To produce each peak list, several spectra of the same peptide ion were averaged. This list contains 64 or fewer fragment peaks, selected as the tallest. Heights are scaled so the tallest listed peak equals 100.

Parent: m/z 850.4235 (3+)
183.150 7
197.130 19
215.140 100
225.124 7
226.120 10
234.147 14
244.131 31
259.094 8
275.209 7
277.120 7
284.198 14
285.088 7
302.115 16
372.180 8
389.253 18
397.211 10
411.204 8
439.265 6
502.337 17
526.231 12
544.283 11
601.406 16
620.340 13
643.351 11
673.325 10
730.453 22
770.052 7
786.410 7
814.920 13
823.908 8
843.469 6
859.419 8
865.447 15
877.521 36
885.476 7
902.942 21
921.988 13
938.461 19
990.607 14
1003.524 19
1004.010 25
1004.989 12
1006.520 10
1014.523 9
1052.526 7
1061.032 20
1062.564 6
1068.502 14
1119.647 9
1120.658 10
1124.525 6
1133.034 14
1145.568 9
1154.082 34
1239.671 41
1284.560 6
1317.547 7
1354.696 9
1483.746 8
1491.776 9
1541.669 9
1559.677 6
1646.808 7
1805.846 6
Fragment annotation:
215.14	a2
225.12	b2-H2O
275.21	y2
277.12	internal FE
302.12	internal WD
389.25	y3
411.20	b3-H2O
439.27	y7²⁺
502.34	y4
526.23	b4-H2O
601.41	y5
730.45	y6
814.92	y13²⁺
865.45	y14²⁺
877.52	y7
921.99	y15²⁺
990.61	y8
1003.52	y16²⁺
1004.01	y16²⁺ 13C
1052.53	y17-NH3²⁺
1061.03	y17²⁺
1119.65	y9
1120.66	y9 13C
1145.57	y18-NH3²⁺
1154.08	y18²⁺
1284.56	b10-H2O
1491.78	y12
1541.67	b12-H2O
1559.68	b12
Candidates, best first:
1. EIWDYLTHDEQELFEVINKK (confidence 0.99)
Elemental formula: C117H173N27O37; Explained intensity: 55%; Order not fixed by the main ion series: E1-I2, D9-Q11

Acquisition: The sample under study is from Escherichia coli. Ion dissociation was performed by HCD.